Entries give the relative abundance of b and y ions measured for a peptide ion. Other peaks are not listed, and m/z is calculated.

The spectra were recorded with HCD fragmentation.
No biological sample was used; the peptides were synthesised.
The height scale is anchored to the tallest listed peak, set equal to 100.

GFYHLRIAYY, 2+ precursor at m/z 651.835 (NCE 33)
182.081  42 y1+
205.097  13 b2+
345.145  30 y2+
387.706  47 b6++
444.248  38 b7++
468.259  67 y7++
479.767  73 b8++
505.219  15 b4+
549.790  24 y8++
561.298  21 b9++
618.303  6 b5+
685.367  44 y5+
774.405  21 b6+
798.451  92 y6+
887.489  12 b7+
935.510  100 y7+
958.526  50 b8+
1098.573  35 y8+
1121.589  13 b9+

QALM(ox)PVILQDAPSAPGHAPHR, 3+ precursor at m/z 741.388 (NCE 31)
175.119  34 y1+
200.103  21 b2+
309.167  9 y5++
313.187  34 b3+
386.204  41 y7++
409.231  42 y3+
421.723  10 y8++
460.222  16 b4+
480.268  16 y4+
513.765  43 y10++
549.284  16 y11++
606.797  8 y12++
617.327  8 y5+
656.344  11 b6+
670.826  9 y13++
674.348  7 y6+
727.368  18 y14++
769.428  18 b7+
771.401  94 y7+
783.910  11 y15++
842.438  17 y8+
881.971  38 y17++
929.470  21 y9+
1012.031  6 y19++
1026.523  100 y10+
1097.560  24 y11+
1212.587  21 y12+
1340.645  17 y13+
1453.729  8 y14+

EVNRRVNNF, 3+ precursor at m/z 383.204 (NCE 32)
166.086  39 y1+
229.118  4 b2+
328.185  10 b5++
377.720  10 b6++
403.225  8 y6++
434.741  48 b7++
460.246  24 y7++
491.762  100 b8++
509.781  5 y8++

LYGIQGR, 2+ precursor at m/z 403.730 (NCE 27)
175.119  2 y1+
232.140  2 y2+
237.145  1 y4++
277.155  7 b2+
334.176  4 b3+
347.188  3 y6++
360.199  8 y3+
447.260  1 b4+
473.283  5 y4+
530.305  100 y5+
693.368  30 y6+

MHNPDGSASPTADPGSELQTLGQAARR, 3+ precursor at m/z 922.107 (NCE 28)
175.119  2 y1+
269.107  89 b2+
329.691  1 y6++
383.150  70 b3+
386.233  1 y7++
480.202  1 b4+
500.786  1 y9++
557.328  2 y10++
595.229  3 b5+
652.251  1 b6+
739.283  2 b7+
742.402  100 y14++
799.916  2 y15++
810.320  3 b8+
835.434  1 y16++
885.958  1 y17++
897.352  4 b9+
934.485  18 y18++
978.001  10 y19++
1013.519  8 y20++
1057.035  3 y21++
1085.546  16 y22++
1143.059  4 y23++
1146.514  1 b23++
1191.586  63 y24++
1248.607  26 y25++
1281.516  10 b13+
1483.798  10 y14+

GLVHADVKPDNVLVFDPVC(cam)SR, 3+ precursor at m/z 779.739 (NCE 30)
171.113  7 b2+
175.119  7 y1+
270.181  2 b3+
309.655  5 y5++
407.240  14 b4+
478.277  8 b5+
516.777  6 b10++
573.799  4 b11++
593.304  10 b6+
618.303  100 y5+
623.333  17 b12++
679.875  22 b13++
692.373  19 b7+
729.409  10 b14++
733.330  19 y6+
759.375  4 y13++
820.468  7 b8+
823.422  4 y14++
860.457  5 b16++
880.398  49 y7+
930.470  4 y16++
965.988  4 y17++
979.467  41 y8+
1032.547  5 b10+
1034.518  6 y18++
1092.551  23 y9+
1245.659  3 b12+
1517.742  5 y13+